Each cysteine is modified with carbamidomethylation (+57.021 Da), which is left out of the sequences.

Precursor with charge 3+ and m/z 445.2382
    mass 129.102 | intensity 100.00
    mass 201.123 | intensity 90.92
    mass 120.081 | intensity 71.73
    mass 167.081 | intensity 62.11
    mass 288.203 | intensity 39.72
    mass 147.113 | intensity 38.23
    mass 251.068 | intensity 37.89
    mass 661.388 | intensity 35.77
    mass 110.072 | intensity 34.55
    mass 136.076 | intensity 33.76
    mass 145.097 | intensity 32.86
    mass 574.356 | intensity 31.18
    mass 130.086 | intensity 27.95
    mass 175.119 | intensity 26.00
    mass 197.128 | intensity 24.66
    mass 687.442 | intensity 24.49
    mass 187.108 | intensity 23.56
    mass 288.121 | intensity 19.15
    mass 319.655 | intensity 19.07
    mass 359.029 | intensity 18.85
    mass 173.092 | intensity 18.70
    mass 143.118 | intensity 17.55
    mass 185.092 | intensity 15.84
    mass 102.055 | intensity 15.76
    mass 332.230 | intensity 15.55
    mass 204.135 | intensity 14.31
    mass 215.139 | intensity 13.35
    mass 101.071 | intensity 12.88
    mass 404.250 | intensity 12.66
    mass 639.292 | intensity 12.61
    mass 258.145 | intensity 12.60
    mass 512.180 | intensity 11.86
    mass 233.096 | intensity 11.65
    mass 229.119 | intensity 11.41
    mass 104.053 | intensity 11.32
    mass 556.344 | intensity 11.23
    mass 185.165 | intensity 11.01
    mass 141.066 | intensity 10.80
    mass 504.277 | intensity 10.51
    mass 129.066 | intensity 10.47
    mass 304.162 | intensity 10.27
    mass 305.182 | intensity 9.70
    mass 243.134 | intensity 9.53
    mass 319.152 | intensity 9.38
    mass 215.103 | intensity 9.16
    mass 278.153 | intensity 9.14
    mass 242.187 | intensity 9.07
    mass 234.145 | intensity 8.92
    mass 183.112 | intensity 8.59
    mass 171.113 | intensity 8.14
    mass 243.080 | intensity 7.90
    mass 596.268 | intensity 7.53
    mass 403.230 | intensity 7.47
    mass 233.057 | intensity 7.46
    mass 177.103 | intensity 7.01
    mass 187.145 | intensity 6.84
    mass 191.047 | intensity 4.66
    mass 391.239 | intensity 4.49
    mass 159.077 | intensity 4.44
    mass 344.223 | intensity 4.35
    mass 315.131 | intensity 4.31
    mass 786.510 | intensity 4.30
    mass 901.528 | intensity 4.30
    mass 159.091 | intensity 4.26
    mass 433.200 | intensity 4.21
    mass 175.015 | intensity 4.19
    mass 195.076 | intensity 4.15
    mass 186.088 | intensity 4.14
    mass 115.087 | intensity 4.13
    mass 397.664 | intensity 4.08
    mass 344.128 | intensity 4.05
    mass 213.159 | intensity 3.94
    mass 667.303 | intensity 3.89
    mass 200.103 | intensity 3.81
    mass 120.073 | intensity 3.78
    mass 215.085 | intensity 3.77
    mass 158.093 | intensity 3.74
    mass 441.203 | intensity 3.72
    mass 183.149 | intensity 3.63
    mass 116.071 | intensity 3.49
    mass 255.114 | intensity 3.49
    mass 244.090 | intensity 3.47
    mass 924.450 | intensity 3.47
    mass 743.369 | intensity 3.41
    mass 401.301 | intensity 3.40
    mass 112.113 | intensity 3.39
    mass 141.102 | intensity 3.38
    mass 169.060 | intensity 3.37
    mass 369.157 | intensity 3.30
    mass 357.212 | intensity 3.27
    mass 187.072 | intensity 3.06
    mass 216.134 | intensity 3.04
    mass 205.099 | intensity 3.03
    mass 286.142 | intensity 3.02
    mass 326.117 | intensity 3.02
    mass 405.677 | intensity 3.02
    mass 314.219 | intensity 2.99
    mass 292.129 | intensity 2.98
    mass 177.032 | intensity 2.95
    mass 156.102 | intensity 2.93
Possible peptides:
  EMTADVIELKGK (high)
Modified residues: none | Explained intensity: 26% | Protein match: Isoleucine--tRNA ligase, mitochondrial (IARS2, Q9NSE4) | Protein positions: 948-959 | Residues whose order the peaks leave open: E1-A4, E8-L9
Fragment annotation: a_1 at 102.055, imm. M at 104.053, y_1-H2O at 129.102, y_1-NH3 at 130.086, y_1 at 147.113, y_2-NH3 at 187.108, y_2 at 204.135, a_2 at 233.096, b_2-H2O at 243.080, y_3-H2O at 314.219, y_3 at 332.230, b_3-H2O at 344.128, y_6^2 at 344.223, y_5-H2O at 556.344, y_5 at 574.356, y_6 at 687.442, y_7 at 786.510, y_8 at 901.528

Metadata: Material from Homo sapiens was analysed. Experimental condition: material: colon mucosa biopsy; clinical group: rheumatoid arthritis, gastrointestinal healthy; method: label-free LC-MS/MS, Q Exactive Plus, positive DDA. Proteins were cut into peptides with trypsin. Fragmentation mode: HCD.